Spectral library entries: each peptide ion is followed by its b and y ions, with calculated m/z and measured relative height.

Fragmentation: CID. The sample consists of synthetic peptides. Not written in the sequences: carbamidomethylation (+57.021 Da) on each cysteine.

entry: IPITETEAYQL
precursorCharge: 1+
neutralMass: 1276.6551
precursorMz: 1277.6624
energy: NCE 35
# mz	norm. int.	assignment
423.224	0.04	y3
425.276	0.01	b4
554.318	0.05	b5
655.366	0.04	b6
724.351	0.16	y6
784.409	0.16	b7
853.394	0.02	y7
855.446	0.38	b8
954.441	0.04	y8
1018.509	0.53	b9
1146.568	1.00	b10
1164.578	0.04	y10
END

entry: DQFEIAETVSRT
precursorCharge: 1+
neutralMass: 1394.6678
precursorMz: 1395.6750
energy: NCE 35
# mz	norm. int.	assignment
462.267	0.02	y4
520.204	0.02	b4
563.315	0.09	y5
633.288	0.01	b5
692.357	0.01	y6
704.325	0.02	b6
763.394	0.02	y7
833.368	0.02	b7
876.479	0.23	y8
934.415	0.02	b8
1005.521	0.02	y9
1033.484	0.01	b9
1152.589	0.05	y10
1276.617	0.46	b11
1280.648	1.00	y11
END

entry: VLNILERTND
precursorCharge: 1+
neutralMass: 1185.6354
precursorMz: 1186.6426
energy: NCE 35
# mz	norm. int.	assignment
440.287	0.13	b4
505.237	0.33	y4
553.371	0.06	b5
634.279	0.03	y5
682.413	0.07	b6
747.363	0.06	y6
838.515	0.34	b7
860.447	0.07	y7
939.562	0.12	b8
974.490	0.11	y8
1053.605	1.00	b9
1087.574	0.02	y9
END

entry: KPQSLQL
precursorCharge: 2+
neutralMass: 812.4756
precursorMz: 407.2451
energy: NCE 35
# mz	norm. int.	assignment
132.102	0.23	y1
226.155	0.11	b2
260.160	0.09	y2
277.668	0.02	b5++
341.698	0.47	b6++
354.214	0.10	b3
373.245	0.02	y3
441.246	0.03	b4
460.277	0.05	y4
554.330	0.33	b5
588.335	0.07	y5
682.388	1.00	b6
END

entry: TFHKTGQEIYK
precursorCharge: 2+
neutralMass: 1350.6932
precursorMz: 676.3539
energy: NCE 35
# mz	norm. int.	assignment
249.123	0.02	b2
308.166	0.05	b5++
310.176	0.11	y2
386.182	0.19	b3
423.260	0.05	y3
465.227	0.02	b8++
483.766	0.04	y8++
514.277	0.13	b4
521.769	0.03	b9++
552.303	1.00	y4
603.301	0.13	b10++
615.325	0.08	b5
625.830	0.11	y10++
737.383	0.16	y6
800.405	0.03	b7
838.430	0.48	y7
929.448	0.06	b8
966.525	0.34	y8
1042.532	0.12	b9
1103.584	0.08	y9
1205.595	0.08	b10
END